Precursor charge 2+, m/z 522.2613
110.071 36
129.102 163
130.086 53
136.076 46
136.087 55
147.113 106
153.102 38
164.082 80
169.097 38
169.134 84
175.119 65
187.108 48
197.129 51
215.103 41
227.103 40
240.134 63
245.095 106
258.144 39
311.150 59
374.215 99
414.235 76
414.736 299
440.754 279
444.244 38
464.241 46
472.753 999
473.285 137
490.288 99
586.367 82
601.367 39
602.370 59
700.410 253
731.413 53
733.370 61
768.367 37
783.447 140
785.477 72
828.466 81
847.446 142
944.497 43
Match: [Delta:H(2)C(2)]-HFSTTPAEK
Certainty: uncertain, 40%
Close rivals: something unlisted - uncertain, 60%
Neutral mass: 1042.508 Da
Peaks accounted for: 110.071 immonium H, 129.102 y1-18, 130.086 y1-17, 136.087 a1, 147.113 y1, 164.082 b1, 258.144 y2-18, 311.150 b2, 444.244 y4, 733.370 y7, 768.367 b7

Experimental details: Protease used: trypsin. Fragmentation: HCD; instrument: Orbitrap Exploris 480.